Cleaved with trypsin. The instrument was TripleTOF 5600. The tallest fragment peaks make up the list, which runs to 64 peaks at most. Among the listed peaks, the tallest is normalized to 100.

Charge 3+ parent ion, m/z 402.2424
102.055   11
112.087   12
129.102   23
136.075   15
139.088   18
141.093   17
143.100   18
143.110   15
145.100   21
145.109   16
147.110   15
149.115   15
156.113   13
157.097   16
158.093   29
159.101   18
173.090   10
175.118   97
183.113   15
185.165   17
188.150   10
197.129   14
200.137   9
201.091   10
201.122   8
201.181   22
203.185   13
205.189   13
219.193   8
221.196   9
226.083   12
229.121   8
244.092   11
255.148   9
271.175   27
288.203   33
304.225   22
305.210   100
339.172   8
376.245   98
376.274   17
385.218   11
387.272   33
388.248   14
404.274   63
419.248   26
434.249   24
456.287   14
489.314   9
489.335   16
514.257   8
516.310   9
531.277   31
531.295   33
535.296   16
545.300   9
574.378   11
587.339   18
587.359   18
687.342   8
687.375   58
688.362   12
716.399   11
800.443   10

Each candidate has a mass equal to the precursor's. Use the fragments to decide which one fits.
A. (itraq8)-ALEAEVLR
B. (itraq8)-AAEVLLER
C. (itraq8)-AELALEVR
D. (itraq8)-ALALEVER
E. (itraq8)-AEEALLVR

Option A: (itraq8)-ALEAEVLR. Count the b and y ions that match: 8 for A, 2 for B, 4 for C, 4 for D and 3 for E.

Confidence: near certain
Assignments:
m/z 305.210: whole tag
m/z 376.245: b1
m/z 175.118: y1
m/z 387.272: y3
m/z 288.203: y2
m/z 158.093: y1-NH3
m/z 271.175: y2-NH3
m/z 587.359: y5
m/z 489.335: b2
m/z 112.087: imm. R-NH3
m/z 102.055: imm. E
m/z 716.399: y6
m/z 800.443: b5-H2O
m/z 516.310: y4